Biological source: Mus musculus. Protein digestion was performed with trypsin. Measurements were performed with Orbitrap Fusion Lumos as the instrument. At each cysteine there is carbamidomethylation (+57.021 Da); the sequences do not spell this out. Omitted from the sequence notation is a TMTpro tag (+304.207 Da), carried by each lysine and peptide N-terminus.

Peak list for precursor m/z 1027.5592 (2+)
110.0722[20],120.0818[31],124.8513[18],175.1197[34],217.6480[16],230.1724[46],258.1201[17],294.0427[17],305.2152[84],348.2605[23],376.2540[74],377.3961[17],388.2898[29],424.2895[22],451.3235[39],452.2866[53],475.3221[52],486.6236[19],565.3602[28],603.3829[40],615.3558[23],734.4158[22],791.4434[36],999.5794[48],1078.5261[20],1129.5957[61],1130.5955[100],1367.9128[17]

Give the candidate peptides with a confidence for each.
AVQMGMSSVFFNK (confidence 0.99)

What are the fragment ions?
451.3235: y1 +K
565.3602: y2 +N
376.2540: b1 +A
475.3221: b2 +V
603.3829: b3 +Q
734.4158: b4 +M
791.4434: b5 +G
1078.5261: b8-H2O
348.2605: a1
120.0818: imm F
305.2152: cleaved tag

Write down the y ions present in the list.
y1 and y2.

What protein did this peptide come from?
Cytosolic 10-formyltetrahydrofolate dehydrogenase (Aldh1l1, Q8R0Y6), residues 691 to 703.

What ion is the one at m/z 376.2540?
The m/z 376.2540 peak is b1, meaning the first residue (A), charge 1+.